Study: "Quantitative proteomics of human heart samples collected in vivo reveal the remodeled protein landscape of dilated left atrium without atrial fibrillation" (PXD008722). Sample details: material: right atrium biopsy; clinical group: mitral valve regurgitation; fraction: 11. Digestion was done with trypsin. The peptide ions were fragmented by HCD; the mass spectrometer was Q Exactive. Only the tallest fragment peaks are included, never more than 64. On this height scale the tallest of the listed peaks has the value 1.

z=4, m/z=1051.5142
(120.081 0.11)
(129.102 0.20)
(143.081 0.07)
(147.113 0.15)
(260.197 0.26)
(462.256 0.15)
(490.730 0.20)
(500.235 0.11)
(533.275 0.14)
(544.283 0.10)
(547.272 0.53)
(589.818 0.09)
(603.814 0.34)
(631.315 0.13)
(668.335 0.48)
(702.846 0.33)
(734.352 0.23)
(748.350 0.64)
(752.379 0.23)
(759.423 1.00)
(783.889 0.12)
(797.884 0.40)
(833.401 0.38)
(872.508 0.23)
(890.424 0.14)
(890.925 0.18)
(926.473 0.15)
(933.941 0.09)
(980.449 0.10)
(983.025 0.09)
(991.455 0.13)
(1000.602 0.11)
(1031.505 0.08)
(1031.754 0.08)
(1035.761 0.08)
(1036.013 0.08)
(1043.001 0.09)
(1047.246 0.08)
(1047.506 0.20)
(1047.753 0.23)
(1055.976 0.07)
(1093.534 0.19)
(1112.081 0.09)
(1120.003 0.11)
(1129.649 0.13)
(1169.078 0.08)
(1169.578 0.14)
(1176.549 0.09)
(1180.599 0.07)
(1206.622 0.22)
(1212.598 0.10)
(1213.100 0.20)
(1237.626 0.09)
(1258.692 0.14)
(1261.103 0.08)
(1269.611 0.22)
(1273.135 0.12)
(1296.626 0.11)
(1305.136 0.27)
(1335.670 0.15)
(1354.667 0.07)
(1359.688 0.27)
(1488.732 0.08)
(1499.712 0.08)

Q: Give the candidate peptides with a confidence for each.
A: AAATDHRQELIEC(cam)VANSDEQLGEM(ox)FLEEKIPSISDLK [99%]

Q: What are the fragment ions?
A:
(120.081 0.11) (Imm-F)
(129.102 0.20) (y1-18)
(143.081 0.07) (b2)
(147.113 0.15) (y1)
(260.197 0.26) (y2)
(462.256 0.15) (y4)
(490.730 0.20) (b9^2+)
(500.235 0.11) (internal-PSISD)
(533.275 0.14) (unassigned)
(544.283 0.10) (unassigned)
(547.272 0.53) (b10^2+)
(589.818 0.09) (unassigned)
(603.814 0.34) (b11^2+)
(631.315 0.13) (unassigned)
(668.335 0.48) (b12^2+)
(702.846 0.33) (unassigned)
(734.352 0.23) (unassigned)
(748.350 0.64) (b13^2+)
(752.379 0.23) (unassigned)
(759.423 1.00) (y7)
(783.889 0.12) (unassigned)
(797.884 0.40) (b14^2+)
(833.401 0.38) (b15^2+)
(872.508 0.23) (y8)
(890.424 0.14) (b16^2+)
(890.925 0.18) (b16^2+ 13C)
(926.473 0.15) (y16^2+)
(933.941 0.09) (b17^2+)
(980.449 0.10) (b9)
(983.025 0.09) (unassigned)
(991.455 0.13) (b18^2+)
(1000.602 0.11) (y9)
(1031.505 0.08) (unassigned)
(1031.754 0.08) (unassigned)
(1035.761 0.08) (unassigned)
(1036.013 0.08) (unassigned)
(1043.001 0.09) (unassigned)
(1047.246 0.08) (p-17^4+)
(1047.506 0.20) (unassigned)
(1047.753 0.23) (unassigned)
(1055.976 0.07) (b19^2+)
(1093.534 0.19) (b10)
(1112.081 0.09) (unassigned)
(1120.003 0.11) (b20^2+)
(1129.649 0.13) (y10)
(1169.078 0.08) (y20^2+)
(1169.578 0.14) (y20^2+ 13C)
(1176.549 0.09) (b21^2+)
(1180.599 0.07) (y21-64^2+)
(1206.622 0.22) (b11)
(1212.598 0.10) (y21^2+)
(1213.100 0.20) (y21^2+ 13C)
(1237.626 0.09) (unassigned)
(1258.692 0.14) (y11)
(1261.103 0.08) (y22-17^2+)
(1269.611 0.22) (y22^2+)
(1273.135 0.12) (y23-64^2+)
(1296.626 0.11) (y23-17^2+)
(1305.136 0.27) (y23^2+)
(1335.670 0.15) (b12)
(1354.667 0.07) (y24^2+)
(1359.688 0.27) (unassigned)
(1488.732 0.08) (unassigned)
(1499.712 0.08) (unassigned)

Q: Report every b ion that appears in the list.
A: b2, b9, b10, b11, b12, b13, b14, b15, b16, b17, b18, b19, b20 and b21.

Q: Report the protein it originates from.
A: Elongation factor G, mitochondrial (GFM1, Q96RP9), residues 244 to 280.